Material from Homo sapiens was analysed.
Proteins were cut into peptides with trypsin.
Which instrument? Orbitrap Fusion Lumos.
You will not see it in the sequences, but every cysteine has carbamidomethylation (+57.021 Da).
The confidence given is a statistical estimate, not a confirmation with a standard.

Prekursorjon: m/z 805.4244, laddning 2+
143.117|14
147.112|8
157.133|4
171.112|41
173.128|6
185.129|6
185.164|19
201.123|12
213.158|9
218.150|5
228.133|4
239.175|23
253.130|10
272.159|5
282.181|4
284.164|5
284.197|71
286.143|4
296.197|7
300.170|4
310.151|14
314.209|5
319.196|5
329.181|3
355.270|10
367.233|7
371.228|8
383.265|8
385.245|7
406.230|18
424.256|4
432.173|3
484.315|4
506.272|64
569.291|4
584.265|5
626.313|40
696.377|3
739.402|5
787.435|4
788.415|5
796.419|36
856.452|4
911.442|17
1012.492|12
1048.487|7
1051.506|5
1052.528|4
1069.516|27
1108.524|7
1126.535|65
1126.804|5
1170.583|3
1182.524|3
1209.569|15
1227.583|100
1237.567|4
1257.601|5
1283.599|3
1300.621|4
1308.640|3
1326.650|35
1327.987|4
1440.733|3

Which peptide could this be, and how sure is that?
VAIVTGGTDGIGYSTAK (confidence 99%)

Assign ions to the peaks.
y13: 1227.58
b3: 284.20
y12: 1126.54
b2: 171.11
y6: 626.31
y8: 796.42
y14: 1326.65
y11: 1069.52
int. IV-28: 185.16
y4: 406.23
y9: 911.44
y13-18: 1209.57
a2: 143.12
y10: 1012.49
y2-17: 201.12
a4: 355.27
int. IV: 213.16
b4: 383.27
y1: 147.11
int. IVTG: 371.23
int. AIVT: 385.25
y12-18: 1108.52
int. IVT-18: 296.20
int. AI: 185.13
y3: 319.20
int. IVT: 314.21
y2: 218.15
y11-18: 1051.51
y7: 739.40
y5: 569.29
int. GIG: 228.13
int. AI-28: 157.13
b5: 484.32
y14-18: 1308.64

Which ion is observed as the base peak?
For m/z 1227.583, the assignment is y13: the last 13 residues (TGGTDGIGYSTAK), charge 1+.

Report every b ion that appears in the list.
b2, b3, b4 and b5.

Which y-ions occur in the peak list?
y1, y2, y3, y4, y5, y6, y7, y8, y9, y10, y11, y12, y13 and y14.